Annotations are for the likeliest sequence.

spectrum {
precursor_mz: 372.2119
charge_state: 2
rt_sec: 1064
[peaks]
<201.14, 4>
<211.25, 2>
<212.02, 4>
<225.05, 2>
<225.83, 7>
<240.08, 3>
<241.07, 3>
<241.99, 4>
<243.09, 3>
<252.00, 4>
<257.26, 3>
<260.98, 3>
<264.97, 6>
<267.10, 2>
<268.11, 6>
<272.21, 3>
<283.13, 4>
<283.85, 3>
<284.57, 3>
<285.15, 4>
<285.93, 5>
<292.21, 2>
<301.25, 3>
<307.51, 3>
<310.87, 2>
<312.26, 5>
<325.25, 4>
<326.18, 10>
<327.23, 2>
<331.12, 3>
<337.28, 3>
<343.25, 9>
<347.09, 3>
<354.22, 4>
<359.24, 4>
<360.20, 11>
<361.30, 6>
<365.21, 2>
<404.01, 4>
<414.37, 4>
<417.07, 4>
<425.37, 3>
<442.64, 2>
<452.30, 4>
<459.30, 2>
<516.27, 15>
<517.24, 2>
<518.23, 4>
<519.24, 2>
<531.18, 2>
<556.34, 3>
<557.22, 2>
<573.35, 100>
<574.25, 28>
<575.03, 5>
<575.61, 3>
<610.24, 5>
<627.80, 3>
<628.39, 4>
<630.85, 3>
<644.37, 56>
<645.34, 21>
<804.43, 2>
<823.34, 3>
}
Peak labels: y6 = 573.35, y7 = 644.37, y6 13C = 574.25, y7 13C = 645.34, y5 = 516.27, y3 = 360.20, y3-NH3 = 343.25, y4 = 459.30, b4-H2O = 267.10, y5 13C = 517.24
Proposed sequence: VAGGVGQR, 0.99
Mods: none
Monoisotopic mass: 742.4086 Da
Matched intensity: 56%
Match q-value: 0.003
Neutral mass: 742.409 Da
Order not shown by the fragments: G6-R8

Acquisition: The sample was prepared from Arabidopsis thaliana. Conditions of this sample: genotype: DCS6 overexpression (YFP tag); treatment: immunoprecipitation bait DCS6 (YFP tag). Cleavage enzyme: trypsin. Instrument: Orbitrap Fusion; fragmentation: HCD. MS2 resolution: low (0.5 m/z tolerance).